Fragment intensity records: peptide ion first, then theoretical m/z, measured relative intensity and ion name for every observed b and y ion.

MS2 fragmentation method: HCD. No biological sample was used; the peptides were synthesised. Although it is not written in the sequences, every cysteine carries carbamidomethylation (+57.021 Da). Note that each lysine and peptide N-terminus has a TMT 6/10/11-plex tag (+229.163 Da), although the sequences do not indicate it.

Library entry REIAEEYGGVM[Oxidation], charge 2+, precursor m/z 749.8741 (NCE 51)
166.05, 100 "y1+"
265.12, 13 "y2+"
386.27, 26 "b1+"
414.74, 30 "b5++"
479.26, 19 "b6++"
515.31, 22 "b2+"
560.80, 3 "b7++"
628.40, 12 "b3+"
699.44, 14 "b4+"
828.48, 26 "b5+"
957.52, 15 "b6+"
1177.61, 2 "b8+"

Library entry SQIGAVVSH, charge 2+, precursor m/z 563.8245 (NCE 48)
156.08, 84 "y1+"
243.11, 23 "y2+"
317.20, 19 "b1+"
342.18, 2 "y3+"
445.26, 62 "b2+"
558.34, 22 "b3+"
615.37, 100 "b4+"
686.40, 80 "b5+"
785.47, 14 "b6+"

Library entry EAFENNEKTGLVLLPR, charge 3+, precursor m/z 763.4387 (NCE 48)
175.12, 56 "y1+"
193.13, 1 "y3++"
272.17, 64 "y2+"
359.21, 100 "b1+"
385.26, 16 "y3+"
430.25, 76 "b2+"
498.34, 13 "y4+"
577.32, 38 "b3+"
597.41, 7 "y5+"
613.41, 2 "y9++"
706.36, 27 "b4+"
710.49, 4 "y6+"
710.88, 7 "b8++"
761.40, 5 "b9++"
767.51, 10 "y7+"
789.91, 20 "b10++"
820.40, 15 "b5+"
846.45, 5 "b11++"
868.56, 7 "y8+"
934.45, 7 "b6+"
1063.49, 11 "b7+"

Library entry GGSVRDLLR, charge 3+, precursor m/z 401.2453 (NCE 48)
175.12, 100 "y1+"
287.19, 17 "b1+"
288.20, 17 "y2+"
343.71, 11 "b5++"
344.21, 47 "b2+"
401.22, 28 "b6++"
401.29, 28 "y3+"
431.25, 49 "b3+"
516.31, 12 "y4+"
530.31, 6 "b4+"

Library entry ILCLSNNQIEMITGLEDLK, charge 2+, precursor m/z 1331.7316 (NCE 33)
343.25, 42 "b1+"
376.28, 48 "y1+"
456.34, 40 "b2+"
489.36, 100 "y2+"
604.39, 29 "y3+"
616.37, 35 "b3+"
729.45, 36 "b4+"
733.43, 26 "y4+"
816.49, 23 "b5+"
846.51, 5 "y5+"
903.53, 36 "y6+"
930.53, 19 "b6+"
1004.58, 52 "y7+"
1044.57, 16 "b7+"
1117.67, 19 "y8+"
1172.63, 25 "b8+"
1248.71, 17 "y9+"
1285.71, 19 "b9+"
1377.75, 19 "y10+"
1414.76, 13 "b10+"
1490.83, 10 "y11+"
1545.80, 9 "b11+"
1618.89, 3 "y12+"
1658.88, 7 "b12+"
1732.94, 3 "y13+"
1759.93, 4 "b13+"
1934.01, 4 "y15+"

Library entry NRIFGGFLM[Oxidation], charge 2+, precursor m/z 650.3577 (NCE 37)
166.05, 57 "y1+"
279.14, 22 "y2+"
344.21, 5 "b1+"
380.74, 7 "b4++"
409.25, 7 "b5++"
426.21, 1 "y3+"
437.76, 33 "b6++"
500.31, 12 "b2+"
511.29, 100 "b7++"
567.83, 61 "b8++"
613.40, 3 "b3+"
760.47, 3 "b4+"
817.49, 4 "b5+"
874.51, 21 "b6+"
1021.58, 39 "b7+"
1134.66, 5 "b8+"

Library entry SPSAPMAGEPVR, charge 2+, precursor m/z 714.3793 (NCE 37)
175.12, 62 "y1+"
317.20, 100 "b1+"
371.24, 77 "y3+"
428.72, 4 "y8++"
500.28, 3 "y4+"
501.29, 18 "b3+"
556.28, 6 "y11++"
557.30, 10 "y5+"
572.32, 55 "b4+"
628.34, 10 "y6+"
669.38, 4 "b5+"
759.38, 5 "y7+"
800.42, 13 "b6+"
856.43, 43 "y8+"
871.45, 11 "b7+"
927.47, 12 "y9+"
928.48, 16 "b8+"
1014.50, 11 "y10+"
1057.52, 35 "b9+"
1111.56, 83 "y11+"

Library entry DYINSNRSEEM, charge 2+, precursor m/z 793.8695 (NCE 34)
150.06, 13 "y1+"
279.10, 5 "y2+"
345.20, 100 "b1+"
495.18, 1 "y4+"
508.26, 56 "b2+"
546.79, 25 "b7++"
590.30, 5 "b8++"
621.34, 43 "b3+"
651.28, 6 "y5+"
654.82, 22 "b9++"
719.34, 23 "b10++"
735.39, 30 "b4+"
765.32, 5 "y6+"
822.42, 12 "b5+"
852.35, 9 "y7+"
936.46, 11 "b6+"
966.39, 15 "y8+"
1079.48, 10 "y9+"
1242.54, 32 "y10+"

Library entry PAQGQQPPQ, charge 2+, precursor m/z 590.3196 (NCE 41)
147.08, 19 "y1+"
244.13, 100 "y2+"
341.18, 88 "y3+"
398.26, 22 "b2+"
526.32, 30 "b3+"
583.34, 20 "b4+"
711.40, 45 "b5+"
839.46, 29 "b6+"

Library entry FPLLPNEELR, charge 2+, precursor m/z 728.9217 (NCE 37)
175.12, 26 "y1+"
288.20, 42 "y2+"
377.24, 100 "b1+"
379.20, 1 "y6++"
417.25, 13 "y3+"
474.29, 7 "b2+"
546.29, 3 "y4+"
587.38, 28 "b3+"
660.33, 2 "y5+"
700.46, 39 "b4+"
757.38, 28 "y6+"
870.47, 7 "y7+"
911.56, 2 "b6+"
983.55, 5 "y8+"
1040.60, 3 "b7+"
1080.60, 83 "y9+"
1169.64, 5 "b8+"
1282.72, 4 "b9+"